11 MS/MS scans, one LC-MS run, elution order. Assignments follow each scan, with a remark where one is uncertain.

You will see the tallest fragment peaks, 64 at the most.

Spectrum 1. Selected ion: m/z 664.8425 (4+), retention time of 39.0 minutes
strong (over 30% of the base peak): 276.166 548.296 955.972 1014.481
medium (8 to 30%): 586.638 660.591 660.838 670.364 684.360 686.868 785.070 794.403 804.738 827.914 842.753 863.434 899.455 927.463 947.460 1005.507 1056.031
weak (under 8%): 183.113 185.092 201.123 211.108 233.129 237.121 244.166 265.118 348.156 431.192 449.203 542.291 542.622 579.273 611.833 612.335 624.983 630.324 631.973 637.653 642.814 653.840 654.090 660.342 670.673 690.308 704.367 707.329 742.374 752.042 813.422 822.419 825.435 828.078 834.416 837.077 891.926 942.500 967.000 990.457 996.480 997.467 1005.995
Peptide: LNGTLREDDNRILRPWQSSETR
P(correct): 90%
Bond coverage: 10 of 21
Assigned peaks: 276.166: y(2), 579.273: y(5), 707.329: y(6), 990.457: y(8), 630.324: y(10)^2, 686.868: y(11)^2, 548.296: y(13)^3, 586.638: y(14)^3, 624.983: y(15)^3, 899.455: b(8), 1014.481: b(9), 642.814: b(11)^2, 794.403: b(20)^3, 828.078: b(21)^3, 690.308: y(6)-NH3, 813.422: y(13)-NH3^2, 211.108: b(2)-NH3, 996.480: b(9)-H2O, 997.467: b(9)-NH3, 825.435: b(14)-NH3^2, 967.000: b(16)-NH3^2, 660.342: p-H2O^4, 660.591: p-NH3^4, 660.838: p-NH3^4 isotope

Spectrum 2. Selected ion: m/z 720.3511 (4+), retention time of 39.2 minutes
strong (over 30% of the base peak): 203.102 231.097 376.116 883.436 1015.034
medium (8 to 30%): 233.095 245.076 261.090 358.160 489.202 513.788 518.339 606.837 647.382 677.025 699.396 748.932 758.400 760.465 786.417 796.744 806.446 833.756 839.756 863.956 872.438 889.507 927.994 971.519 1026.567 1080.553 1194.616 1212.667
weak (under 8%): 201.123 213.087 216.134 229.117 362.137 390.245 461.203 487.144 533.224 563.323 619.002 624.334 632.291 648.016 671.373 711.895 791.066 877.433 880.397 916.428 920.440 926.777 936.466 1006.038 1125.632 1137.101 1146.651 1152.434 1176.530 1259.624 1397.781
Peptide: TEMEDLMSSKDDVGKSVHELEKSKR
P(correct): 99%
Bond coverage: 20 of 24
Assigned peaks: 390.245: y(3), 518.339: y(4), 647.382: y(5), 760.465: y(6), 889.507: y(7), 1026.567: y(8), 513.788: y(8)^2, 1125.632: y(9), 563.323: y(9)^2, 1212.667: y(10), 606.837: y(10)^2, 1397.781: y(12), 699.396: y(12)^2, 748.932: y(13)^2, 806.446: y(14)^2, 863.956: y(15)^2, 619.002: y(16)^3, 971.519: y(17)^2, 648.016: y(17)^3, 1015.034: y(18)^2, 677.025: y(18)^3, 1080.553: y(19)^2, 1137.101: y(20)^2, 758.400: y(20)^3, 1194.616: y(21)^2, 796.744: y(21)^3, 839.756: y(22)^3, 883.436: y(23)^3, 231.097: b(2), 362.137: b(3), 1006.038: y(18)-H2O^2, 213.087: b(2)-H2O, 203.102: a(2), 201.123: internal DL-CO, 216.134: internal SK, 229.117: internal DL, 233.095: internal EM-CO, 245.076: internal ED, 261.090: internal EM, 358.160: internal EDL, 376.116: internal MED, 489.202: internal MEDL

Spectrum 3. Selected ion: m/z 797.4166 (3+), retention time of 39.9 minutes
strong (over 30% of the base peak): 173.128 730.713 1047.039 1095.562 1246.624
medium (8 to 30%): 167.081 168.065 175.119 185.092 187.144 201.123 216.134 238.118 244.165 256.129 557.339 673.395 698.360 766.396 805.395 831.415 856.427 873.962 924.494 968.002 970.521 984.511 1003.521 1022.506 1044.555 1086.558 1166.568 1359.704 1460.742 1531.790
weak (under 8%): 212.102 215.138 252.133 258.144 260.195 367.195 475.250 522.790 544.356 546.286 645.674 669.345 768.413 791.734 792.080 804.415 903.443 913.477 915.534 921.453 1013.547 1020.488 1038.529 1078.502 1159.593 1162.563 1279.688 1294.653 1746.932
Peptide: SLPSASTSKATISDEEIERQLK
P(correct): 99%
Bond coverage: 16 of 21
Assigned peaks: 260.195: y(2), 544.356: y(4), 673.395: y(5), 915.534: y(7), 1044.555: y(8), 522.790: y(8)^2, 1159.593: y(9), 1246.624: y(10), 1359.704: y(11), 1460.742: y(12), 1531.790: y(13), 766.396: y(13)^2, 1746.932: y(15), 873.962: y(15)^2, 924.494: y(16)^2, 968.002: y(17)^2, 1003.521: y(18)^2, 1047.039: y(19)^2, 698.360: y(19)^3, 1095.562: y(20)^2, 730.713: y(20)^3, 201.123: b(2), 1038.529: y(19)-NH3^2, 1086.558: y(20)-H2O^2, 367.195: b(4)-H2O, 173.128: a(2), 791.734: p-NH3^3, 167.081: internal PS-H2O, 185.092: internal PS, 187.144: internal TI-CO, 215.138: internal TI, 216.134: internal SK, 238.118: internal PSA-H2O, 256.129: internal PSA

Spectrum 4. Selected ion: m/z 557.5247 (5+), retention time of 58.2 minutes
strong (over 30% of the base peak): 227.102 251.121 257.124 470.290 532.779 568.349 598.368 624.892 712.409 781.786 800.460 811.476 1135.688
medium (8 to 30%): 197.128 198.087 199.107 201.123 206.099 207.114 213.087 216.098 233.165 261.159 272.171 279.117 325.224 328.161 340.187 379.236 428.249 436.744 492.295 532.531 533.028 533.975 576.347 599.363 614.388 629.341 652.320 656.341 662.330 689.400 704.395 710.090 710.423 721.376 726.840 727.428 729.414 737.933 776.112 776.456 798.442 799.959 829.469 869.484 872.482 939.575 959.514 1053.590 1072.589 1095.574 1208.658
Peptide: NAAALSQALRLEAPELPVKVNPTKPR
P(correct): 90%
Bond coverage: 12 of 25
Assigned peaks: 272.171: y(2), 598.368: y(5), 712.409: y(6), 811.476: y(7), 939.575: y(8), 470.290: y(8)^2, 1135.688: y(10), 568.349: y(10)^2, 379.236: y(10)^3, 624.892: y(11)^2, 737.933: y(13)^2, 492.295: y(13)^3, 710.090: y(19)^3, 781.786: y(21)^3, 257.124: b(3), 328.161: b(4), 656.341: b(7), 729.414: b(21)^3, 829.469: y(15)-NH3^2, 197.128: internal PV, 198.087: internal SQ-H2O, 199.107: internal PT, 201.123: internal LS, 216.098: internal SQ, 227.102: internal PE, 325.224: internal PVK, 340.187: internal PEL, 710.423: y(19)^3 isotope

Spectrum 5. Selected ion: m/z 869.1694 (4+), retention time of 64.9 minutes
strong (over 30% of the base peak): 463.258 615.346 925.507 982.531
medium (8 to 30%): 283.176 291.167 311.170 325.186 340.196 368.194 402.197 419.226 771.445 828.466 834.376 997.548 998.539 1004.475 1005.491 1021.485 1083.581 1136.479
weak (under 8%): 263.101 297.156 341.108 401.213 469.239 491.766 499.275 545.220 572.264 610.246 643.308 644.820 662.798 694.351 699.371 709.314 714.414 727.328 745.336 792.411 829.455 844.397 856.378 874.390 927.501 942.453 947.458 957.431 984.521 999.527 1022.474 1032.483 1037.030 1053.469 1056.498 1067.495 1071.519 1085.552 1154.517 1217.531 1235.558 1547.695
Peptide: SVGDGETVEFDVVEGEKGAEAAN[+0.9840]VTGPGGVPVQGSK
P(correct): 45%
Other candidates: SVGDGETVEFDVVEGEKGAEAANVTGPGGVPVQGSK picked at isotope +1, 45%
A deamidated peptide is hard to tell from a heavier isotope of the unmodified one.
Assigned peaks (first sequence): 291.167: y(3), 419.226: y(4), 615.346: y(6), 714.414: y(7), 771.445: y(8), 828.466: y(9), 925.507: y(10), 463.258: y(10)^2, 982.531: y(11), 491.766: y(11)^2, 1083.581: y(12), 545.220: b(6), 745.336: b(8), 874.390: b(9), 1136.479: b(11), 1235.558: b(12), 1053.469: b(21)^2, 401.213: y(4)-H2O, 402.197: y(4)-NH3, 727.328: b(8)-H2O, 856.378: b(9)-H2O, 1217.531: b(12)-H2O, 263.101: internal FD, 311.170: internal PGGV, 325.186: internal PVQ, 469.239: internal PVQGS

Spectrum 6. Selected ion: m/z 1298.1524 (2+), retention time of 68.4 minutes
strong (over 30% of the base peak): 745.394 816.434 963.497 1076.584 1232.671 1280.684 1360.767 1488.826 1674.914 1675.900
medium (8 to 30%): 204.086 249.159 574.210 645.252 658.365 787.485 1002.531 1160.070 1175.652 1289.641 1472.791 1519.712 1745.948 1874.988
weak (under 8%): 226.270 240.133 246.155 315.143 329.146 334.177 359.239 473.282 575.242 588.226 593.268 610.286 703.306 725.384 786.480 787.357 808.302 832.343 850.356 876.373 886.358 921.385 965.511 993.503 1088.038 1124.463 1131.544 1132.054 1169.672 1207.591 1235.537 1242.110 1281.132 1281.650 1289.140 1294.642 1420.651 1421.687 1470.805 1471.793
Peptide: LYGSGDQEAWQKGVLFASGQNLAR
P(correct): 99%
Bond coverage: 18 of 23
Assigned peaks: 246.155: y(2), 359.239: y(3), 473.282: y(4), 658.365: y(6), 745.394: y(7), 816.434: y(8), 963.497: y(9), 1076.584: y(10), 1175.652: y(11), 1232.671: y(12), 1360.767: y(13), 1488.826: y(14), 1674.914: y(15), 1745.948: y(16), 1874.988: y(17), 1088.038: y(20)^2, 1160.070: y(22)^2, 334.177: b(3), 850.356: b(8), 921.385: b(9), 1235.537: b(11), 1420.651: b(13), 1519.712: b(14), 1470.805: y(14)-H2O, 1471.793: y(14)-NH3, 993.503: y(18)-NH3^2, 575.242: b(6)-H2O, 703.306: b(7)-H2O, 832.343: b(8)-H2O, 249.159: a(2), 1289.140: p-H2O^2, 1289.641: p-NH3^2, 315.143: internal WQ, 329.146: internal QEA

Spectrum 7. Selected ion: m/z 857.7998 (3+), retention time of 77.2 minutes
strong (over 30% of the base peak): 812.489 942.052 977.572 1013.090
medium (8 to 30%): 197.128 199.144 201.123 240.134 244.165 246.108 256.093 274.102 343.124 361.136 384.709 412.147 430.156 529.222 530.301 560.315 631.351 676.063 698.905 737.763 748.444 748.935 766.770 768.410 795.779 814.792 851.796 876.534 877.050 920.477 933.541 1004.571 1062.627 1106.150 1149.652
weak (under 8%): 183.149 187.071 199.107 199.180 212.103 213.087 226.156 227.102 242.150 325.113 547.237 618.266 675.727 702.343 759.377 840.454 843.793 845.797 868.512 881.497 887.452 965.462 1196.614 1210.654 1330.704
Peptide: [+42.0106]-SGSSSVAAMKKVVQQLRLEAGLNR
P(correct): 99%
Bond coverage: 13 of 23
Assigned peaks: 530.301: y(5), 698.905: y(12)^2, 748.444: y(13)^2, 812.489: y(14)^2, 876.534: y(15)^2, 942.052: y(16)^2, 977.572: y(17)^2, 1013.090: y(18)^2, 1062.627: y(19)^2, 1106.150: y(20)^2, 1149.652: y(21)^2, 766.770: y(21)^3, 814.792: y(23)^3, 187.071: b(2), 274.102: b(3), 361.136: b(4), 547.237: b(6), 618.266: b(7), 933.541: y(16)-NH3^2, 1004.571: y(18)-NH3^2, 256.093: b(3)-H2O, 343.124: b(4)-H2O, 430.156: b(5)-H2O, 529.222: b(6)-H2O, 246.108: a(3), 851.796: p-H2O^3, 199.144: internal VV, 242.150: internal QL

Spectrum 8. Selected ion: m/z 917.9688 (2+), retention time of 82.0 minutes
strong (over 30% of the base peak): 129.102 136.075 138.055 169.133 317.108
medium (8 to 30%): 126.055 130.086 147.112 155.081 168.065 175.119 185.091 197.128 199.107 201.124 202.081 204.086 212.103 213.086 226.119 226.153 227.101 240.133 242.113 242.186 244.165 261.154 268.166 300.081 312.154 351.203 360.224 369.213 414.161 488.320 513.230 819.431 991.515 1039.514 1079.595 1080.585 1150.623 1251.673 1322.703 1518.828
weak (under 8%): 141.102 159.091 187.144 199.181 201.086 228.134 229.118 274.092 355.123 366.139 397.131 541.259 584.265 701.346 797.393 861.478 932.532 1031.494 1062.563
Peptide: SNDPVATAFAEMLKVNK
P(correct): 99%
Bond coverage: 13 of 16
Assigned peaks: 147.112: y(1), 261.154: y(2), 360.224: y(3), 488.320: y(4), 861.478: y(7), 932.532: y(8), 1079.595: y(9), 1150.623: y(10), 1251.673: y(11), 1322.703: y(12), 1518.828: y(14), 202.081: b(2), 317.108: b(3), 414.161: b(4), 513.230: b(5), 584.265: b(6), 129.102: y(1)-H2O, 130.086: y(1)-NH3, 1062.563: y(9)-NH3, 300.081: b(3)-NH3, 397.131: b(4)-NH3, 268.166: internal PVA, 312.154: internal DPV, 369.213: internal PVAT

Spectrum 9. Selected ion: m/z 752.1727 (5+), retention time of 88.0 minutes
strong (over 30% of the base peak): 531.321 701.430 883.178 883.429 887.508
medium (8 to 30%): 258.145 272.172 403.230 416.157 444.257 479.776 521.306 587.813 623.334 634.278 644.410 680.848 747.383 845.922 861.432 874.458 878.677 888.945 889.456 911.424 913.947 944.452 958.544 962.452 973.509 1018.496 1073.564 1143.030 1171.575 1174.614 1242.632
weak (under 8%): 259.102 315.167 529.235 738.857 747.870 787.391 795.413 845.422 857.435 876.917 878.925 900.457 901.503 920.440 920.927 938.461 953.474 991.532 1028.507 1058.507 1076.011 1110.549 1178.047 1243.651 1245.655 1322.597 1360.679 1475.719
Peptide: NLSQILSDREEIAHNMQSTLDDATDAWGIKVER picked at isotope +1
P(correct): 60%
Other candidates: NLSQILSDREEIAHN[+0.9840]MQSTLDDATDAWGIKVER, 20%
Assigned peaks (first sequence): 403.230: y(3), 531.321: y(4), 644.410: y(5), 701.430: y(6), 887.508: y(7), 444.257: y(7)^2, 958.544: y(8), 479.776: y(8)^2, 1073.564: y(9), 1174.614: y(10), 587.813: y(10)^2, 1245.655: y(11), 623.334: y(11)^2, 1360.679: y(12), 680.848: y(12)^2, 1475.719: y(13), 845.422: y(15)^2, 888.945: y(16)^2, 1018.496: y(18)^2, 962.452: y(25)^3, 315.167: b(3), 944.452: y(17)-NH3^2, 795.413: b(14)-NH3^2, 1076.011: b(19)-NH3^2, 845.922: y(15)^2 isotope

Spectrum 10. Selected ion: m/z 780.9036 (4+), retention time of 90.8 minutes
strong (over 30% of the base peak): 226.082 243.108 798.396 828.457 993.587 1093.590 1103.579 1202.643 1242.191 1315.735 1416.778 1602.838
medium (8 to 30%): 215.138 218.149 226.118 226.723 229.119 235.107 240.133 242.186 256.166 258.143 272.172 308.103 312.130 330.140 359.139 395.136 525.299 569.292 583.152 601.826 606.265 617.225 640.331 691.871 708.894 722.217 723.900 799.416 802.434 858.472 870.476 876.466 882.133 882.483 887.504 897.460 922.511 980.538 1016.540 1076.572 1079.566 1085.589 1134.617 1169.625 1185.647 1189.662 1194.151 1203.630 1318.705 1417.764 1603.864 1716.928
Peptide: NQSFC[+57.0215]PTVNLDKLWTLVSEQTRVNAAK picked at isotope +1
P(correct): 90%
Bond coverage: 14 of 26
Assigned peaks: 218.149: y(2), 887.504: y(8), 1016.540: y(9), 1103.579: y(10), 1202.643: y(11), 601.826: y(11)^2, 1315.735: y(12), 1416.778: y(13), 708.894: y(13)^2, 1602.838: y(14), 858.472: y(15)^2, 922.511: y(16)^2, 1093.590: y(19)^2, 1242.191: y(22)^2, 828.457: y(22)^3, 243.108: b(2), 330.140: b(3), 870.476: y(8)-NH3, 1134.617: y(20)-NH3^2, 226.082: b(2)-NH3, 312.130: b(3)-H2O, 215.138: internal TL, 229.119: internal LD, 235.107: internal SF, 242.186: internal KL, 308.103: internal FC[+57.0215], 359.139: internal C[+57.0215]PT, 395.136: internal SFC[+57.0215], 525.299: internal PTVNL, 640.331: internal PTVNLD

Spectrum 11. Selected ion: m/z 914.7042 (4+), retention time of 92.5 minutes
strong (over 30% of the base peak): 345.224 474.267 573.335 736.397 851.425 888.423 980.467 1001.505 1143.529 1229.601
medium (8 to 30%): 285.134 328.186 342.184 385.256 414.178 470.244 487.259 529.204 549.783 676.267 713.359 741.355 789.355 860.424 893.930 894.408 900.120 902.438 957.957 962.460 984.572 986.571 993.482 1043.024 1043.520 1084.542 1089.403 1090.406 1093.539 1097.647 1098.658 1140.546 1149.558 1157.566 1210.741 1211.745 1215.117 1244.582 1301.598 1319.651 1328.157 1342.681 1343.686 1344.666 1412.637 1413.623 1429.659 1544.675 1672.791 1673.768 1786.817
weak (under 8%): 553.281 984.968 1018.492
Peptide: VLDFEHFLPMLQTVAKNKDQGTYEDYVEGLR
P(correct): 99%
Bond coverage: 24 of 30
Assigned peaks: 345.224: y(3), 474.267: y(4), 573.335: y(5), 736.397: y(6), 851.425: y(7), 980.467: y(8), 1143.529: y(9), 1244.582: y(10), 1301.598: y(11), 1429.659: y(12), 1544.675: y(13), 1672.791: y(14), 1786.817: y(15), 957.957: y(16)^2, 993.482: y(17)^2, 1043.024: y(18)^2, 1093.539: y(19)^2, 1157.566: y(20)^2, 1328.157: y(23)^2, 328.186: b(3), 741.355: b(6), 888.423: b(7), 1001.505: b(8), 549.783: b(9)^2, 1229.601: b(10), 1342.681: b(11), 962.460: y(8)-H2O, 1412.637: y(12)-NH3, 984.968: y(17)-NH3^2, 1084.542: y(19)-H2O^2, 1319.651: y(23)-NH3^2, 713.359: a(6), 860.424: a(7), 285.134: internal HF, 342.184: internal LPM, 414.178: internal FEH, 470.244: internal PMLQ, 529.204: internal DFEH, 1043.520: y(18)^2 isotope, 1343.686: b(11) isotope

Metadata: This one is from Homo sapiens. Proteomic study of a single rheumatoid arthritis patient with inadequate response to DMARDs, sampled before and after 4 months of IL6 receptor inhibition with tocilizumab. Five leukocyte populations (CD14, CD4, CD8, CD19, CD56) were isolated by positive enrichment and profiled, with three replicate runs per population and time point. Recorded for this sample: clinical group: rheumatoid arthritis; material: CD14+ monocytes; method: LC-MS/MS Q Exactive. Enzyme: trypsin. The technique used to fragment the peptides was HCD.